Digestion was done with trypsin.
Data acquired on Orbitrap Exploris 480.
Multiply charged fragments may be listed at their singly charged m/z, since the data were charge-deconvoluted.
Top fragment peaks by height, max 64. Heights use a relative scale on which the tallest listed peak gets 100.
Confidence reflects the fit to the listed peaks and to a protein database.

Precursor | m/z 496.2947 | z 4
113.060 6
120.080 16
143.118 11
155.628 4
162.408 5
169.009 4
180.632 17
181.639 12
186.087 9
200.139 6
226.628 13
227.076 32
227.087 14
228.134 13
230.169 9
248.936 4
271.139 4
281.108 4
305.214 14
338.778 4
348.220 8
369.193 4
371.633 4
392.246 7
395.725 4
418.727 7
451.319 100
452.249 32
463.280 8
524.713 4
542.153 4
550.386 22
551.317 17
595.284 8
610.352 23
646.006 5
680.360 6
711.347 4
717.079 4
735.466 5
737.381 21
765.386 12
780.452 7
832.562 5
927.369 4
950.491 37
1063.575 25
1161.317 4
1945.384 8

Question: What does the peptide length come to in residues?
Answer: Residue count: 13.

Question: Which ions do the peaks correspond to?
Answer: 451.319 y1 +K(+304.21) | 550.386 y2 +V | 735.466 y4 +NA | 452.249 b1 +(+304.21)-M(+15.99) | 551.317 b2 +V | 680.360 b3 +E | 737.381 b4 +G | 950.491 b6 +VN | 1063.575 b7 +I | 186.087 internal AN | 200.139 internal NI-CO | 228.134 internal NI | 271.139 internal GVN | 305.214 cleaved tag

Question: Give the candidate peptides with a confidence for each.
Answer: (+304.21)-M(+15.99)VEGVNILANAVK(+304.21) (confident)

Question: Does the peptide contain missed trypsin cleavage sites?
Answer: No missed cleavages.

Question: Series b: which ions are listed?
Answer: b1, b2, b3, b4, b6 and b7.

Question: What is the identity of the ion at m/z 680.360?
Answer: The ion b3 accounts for m/z 680.360: the first 3 residues (MVE), charge 1+.